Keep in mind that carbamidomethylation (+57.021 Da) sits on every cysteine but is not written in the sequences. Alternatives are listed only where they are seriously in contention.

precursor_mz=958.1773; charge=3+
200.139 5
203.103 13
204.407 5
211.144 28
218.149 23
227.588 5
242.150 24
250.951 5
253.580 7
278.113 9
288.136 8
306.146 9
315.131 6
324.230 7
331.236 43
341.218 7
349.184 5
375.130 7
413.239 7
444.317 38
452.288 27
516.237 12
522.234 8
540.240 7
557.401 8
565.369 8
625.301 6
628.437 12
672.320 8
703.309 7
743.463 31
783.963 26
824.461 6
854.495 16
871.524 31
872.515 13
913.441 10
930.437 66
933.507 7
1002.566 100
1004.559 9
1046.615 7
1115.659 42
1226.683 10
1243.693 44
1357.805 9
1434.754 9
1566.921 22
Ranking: {"AAYSFYNISTSTPLIQLMQDALILAK": 0.99}
Mods: none; Monoisotopic mass: 2871.5092 Da; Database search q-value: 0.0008; Protein: Glycylpeptide N-tetradecanoyltransferase (NEMVEDRAFT_v1g172911, A7SPM6); Location: 414-439; Species: Nematostella vectensis; Observed mass: 2871.510 Da
Peak identities: y2 = 218.149, y3 = 331.236, y4 = 444.317, y5 = 557.401, y6 = 628.437, y7 = 743.463, y8 = 871.524, y9 = 1002.566, y10 = 1115.659, y11 = 1243.693, y14 = 1566.921, y14(2+) = 783.963, b3 = 306.146, b5 = 540.240, b6 = 703.309, b8 = 930.437, y2-18 = 200.139, y8-17 = 854.495, y11-17 = 1226.683, b3-18 = 288.136, b5-18 = 522.234, int PL = 211.144, int IQ = 242.150, int YN = 278.113, int QDA = 315.131, int PLI = 324.230, int MQD = 375.130, int DALI = 413.239, int PLIQ = 452.288, int PLIQL = 565.369

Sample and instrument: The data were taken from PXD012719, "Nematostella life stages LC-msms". Taxonomy: Nematostella vectensis. Protein digestion was performed with trypsin. The experiment used Q Exactive as its mass spectrometer. Fragments with a clear isotope pattern were recalculated as singly charged ions.